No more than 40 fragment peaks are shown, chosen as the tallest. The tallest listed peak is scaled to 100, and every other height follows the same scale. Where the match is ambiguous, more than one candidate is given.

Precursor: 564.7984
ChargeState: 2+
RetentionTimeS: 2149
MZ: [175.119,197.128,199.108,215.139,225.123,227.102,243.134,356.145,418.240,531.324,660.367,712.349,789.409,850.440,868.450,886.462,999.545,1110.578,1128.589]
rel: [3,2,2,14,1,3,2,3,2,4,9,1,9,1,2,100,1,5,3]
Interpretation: ELPDTVGELR [near certain]
Elemental formula: C48H81N13O18; Monoisotopic mass: 1127.5823 Da; Mass error: -0.0 ppm; Share of listed intensity explained: 82%; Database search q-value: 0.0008; Source protein: E3 ubiquitin-protein ligase LRSAM1 (LRSAM1, Q6UWE0); Protein positions: 141-150; Neutral mass: 1127.582 Da; Order not fixed by the main ion series: D4-G7, E8-L9
Labelled peaks: 886.462: y8 | 215.139: a2 | 789.409: y7 | 175.119: y1 | 1128.589: parent | 243.134: b2 | 868.450: y8-H2O | 999.545: y9 | 712.349: b7 | 225.123: b2-H2O

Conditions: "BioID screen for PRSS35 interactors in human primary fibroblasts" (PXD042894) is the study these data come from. Material from Homo sapiens was analysed. Experimental condition: strain: primary fibroblasts; material: cells; genotype: doxycycline-inducible PRSS35-BirA-HA; treatment: doxycycline + biotin; dose: 20 ng/ml doxycycline, 50 uM biotin; time: 16 h pre-treatment then 24 h with biotin; extract: streptavidin pull-down of biotinylated proteins. Peptides were generated by digestion with trypsin. The data come from Q Exactive HF.